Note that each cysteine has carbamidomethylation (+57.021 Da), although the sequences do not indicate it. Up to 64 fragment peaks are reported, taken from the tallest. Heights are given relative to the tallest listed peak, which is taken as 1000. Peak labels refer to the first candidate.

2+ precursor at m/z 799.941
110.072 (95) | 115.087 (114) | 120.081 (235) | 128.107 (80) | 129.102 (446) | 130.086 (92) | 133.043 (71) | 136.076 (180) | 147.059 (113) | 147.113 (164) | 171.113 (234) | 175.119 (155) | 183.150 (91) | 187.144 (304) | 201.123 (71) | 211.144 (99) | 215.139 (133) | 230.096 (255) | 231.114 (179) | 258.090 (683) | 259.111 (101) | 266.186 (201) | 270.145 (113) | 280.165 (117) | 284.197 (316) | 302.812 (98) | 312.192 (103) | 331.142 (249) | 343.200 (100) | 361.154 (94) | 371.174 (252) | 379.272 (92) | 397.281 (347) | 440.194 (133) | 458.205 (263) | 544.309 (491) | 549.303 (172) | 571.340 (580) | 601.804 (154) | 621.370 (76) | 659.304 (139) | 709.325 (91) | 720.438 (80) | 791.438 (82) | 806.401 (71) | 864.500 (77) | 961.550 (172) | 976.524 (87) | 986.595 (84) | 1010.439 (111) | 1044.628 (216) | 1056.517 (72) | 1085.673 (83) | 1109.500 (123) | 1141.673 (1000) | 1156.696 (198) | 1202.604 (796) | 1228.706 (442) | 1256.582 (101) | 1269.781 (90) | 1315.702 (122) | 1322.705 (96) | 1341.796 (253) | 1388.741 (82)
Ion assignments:
133.043 imm(C(cam))
136.076 imm(Y)
175.119 y1
230.096 a2
258.090 b2
284.197 internal IGL
361.154 internal CLS
371.174 b3
440.194 b4-H2O
458.205 b4
571.340 y10 2+
621.370 y5
720.438 y6
791.438 prec-NH3 2+
1044.628 y9
1141.673 y10
1228.706 y11
1341.796 y12
Proposed peptide: PCLSPPNIVYIGLR
Certainty: very high, 99%
PTMs: only the fixed ones
Elemental formula: C73H119N19O19S
Theoretical neutral mass: 1597.8650 Da
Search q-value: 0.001
From protein: Arginase-2, mitochondrial (Arg2, O08691)
Protein positions: 186-199
Taxon: Mus musculus
Order not shown by the fragments: P1-C2, P6-I8, Y10-L13

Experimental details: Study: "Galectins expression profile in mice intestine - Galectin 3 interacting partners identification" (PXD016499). Origin (species): Mus musculus. Recorded for this sample: strain: C57BL/6; material: jejunum enterocytes. The enzyme used for digestion was trypsin. Fragmentation mode: HCD.